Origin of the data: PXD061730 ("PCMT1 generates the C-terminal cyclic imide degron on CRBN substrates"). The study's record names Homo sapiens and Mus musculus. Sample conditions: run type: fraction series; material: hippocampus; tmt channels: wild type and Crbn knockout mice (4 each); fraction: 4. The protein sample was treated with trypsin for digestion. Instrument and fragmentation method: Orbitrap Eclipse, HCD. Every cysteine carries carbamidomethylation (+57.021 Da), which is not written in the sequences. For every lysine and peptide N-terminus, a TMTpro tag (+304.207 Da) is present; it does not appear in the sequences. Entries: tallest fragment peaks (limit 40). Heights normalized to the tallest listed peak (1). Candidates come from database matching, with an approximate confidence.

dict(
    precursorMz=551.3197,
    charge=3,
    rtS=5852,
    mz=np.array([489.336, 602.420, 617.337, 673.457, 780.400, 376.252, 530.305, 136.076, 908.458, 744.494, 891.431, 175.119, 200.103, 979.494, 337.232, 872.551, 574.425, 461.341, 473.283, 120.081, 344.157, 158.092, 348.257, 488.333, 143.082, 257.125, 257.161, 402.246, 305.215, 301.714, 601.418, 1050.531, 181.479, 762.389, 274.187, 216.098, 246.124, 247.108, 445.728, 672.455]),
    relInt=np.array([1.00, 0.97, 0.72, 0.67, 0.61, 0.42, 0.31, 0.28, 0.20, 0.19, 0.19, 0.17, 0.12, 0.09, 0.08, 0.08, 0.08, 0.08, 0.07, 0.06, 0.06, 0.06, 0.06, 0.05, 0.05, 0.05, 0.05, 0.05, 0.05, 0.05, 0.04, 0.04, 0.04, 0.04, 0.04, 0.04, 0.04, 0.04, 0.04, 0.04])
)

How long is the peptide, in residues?
Number of residues: 13.

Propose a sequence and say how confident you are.
ALIAAQYSGAQVR
Match confidence: 99%
Other contenders: none close

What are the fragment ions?
136.076 -> immonium Y, 143.082 -> internal AA, 158.092 -> y1-NH3, 175.119 -> y1, 200.103 -> internal AQ, 216.098 -> internal SGA, 257.125 -> internal GAQ, 257.161 -> y2-NH3, 274.187 -> y2, 305.215 -> intact tag, 344.157 -> internal SGAQ, 348.257 -> a1, 376.252 -> b1, 402.246 -> y3, 445.728 -> y8-H2O++, 461.341 -> a2, 473.283 -> y4, 489.336 -> b2, 530.305 -> y5, 574.425 -> a3, 602.420 -> b3, 617.337 -> y6, 673.457 -> b4, 744.494 -> b5, 762.389 -> y7-H2O, 780.400 -> y7, 872.551 -> b6, 891.431 -> y8-NH3, 908.458 -> y8, 979.494 -> y9, 1050.531 -> y10

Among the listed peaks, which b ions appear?
b1, b2, b3, b4, b5 and b6.